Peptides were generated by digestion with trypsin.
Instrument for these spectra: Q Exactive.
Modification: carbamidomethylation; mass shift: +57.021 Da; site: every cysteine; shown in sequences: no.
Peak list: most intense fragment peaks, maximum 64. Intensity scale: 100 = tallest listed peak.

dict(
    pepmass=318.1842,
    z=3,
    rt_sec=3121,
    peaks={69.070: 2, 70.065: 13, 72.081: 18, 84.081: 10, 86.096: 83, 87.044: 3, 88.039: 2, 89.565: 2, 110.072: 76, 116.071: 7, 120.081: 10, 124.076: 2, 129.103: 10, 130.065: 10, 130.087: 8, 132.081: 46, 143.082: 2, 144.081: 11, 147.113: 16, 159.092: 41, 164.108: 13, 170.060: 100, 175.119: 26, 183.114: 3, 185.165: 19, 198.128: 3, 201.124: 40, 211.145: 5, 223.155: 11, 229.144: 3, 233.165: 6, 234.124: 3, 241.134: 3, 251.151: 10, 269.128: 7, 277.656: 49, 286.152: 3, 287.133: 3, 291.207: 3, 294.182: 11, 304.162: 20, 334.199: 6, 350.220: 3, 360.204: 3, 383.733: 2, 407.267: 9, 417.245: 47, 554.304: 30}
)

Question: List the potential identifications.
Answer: WVIHIER, probability 99%

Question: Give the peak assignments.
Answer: 86.096 (Imm-L/I); 110.072 (Imm-H); 277.656 (y4++); 417.245 (y3); 159.092 (Imm-W); 554.304 (y4); 175.119 (y1); 304.162 (y2); 72.081 (Imm-V); 223.155 (internal-IH-CO); 251.151 (internal-IH); 334.199 (y5++); 350.220 (internal-VIH); 286.152 (b2); 287.133 (y2-NH3); 383.733 (y6++)

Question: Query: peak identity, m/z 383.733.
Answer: m/z 383.733 corresponds to y6++, i.e. the last 6 residues (VIHIER), charge 2+.

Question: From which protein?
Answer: 60S ribosomal protein L26, putative (BN1205_003390, B6KH63), residues 77 to 83.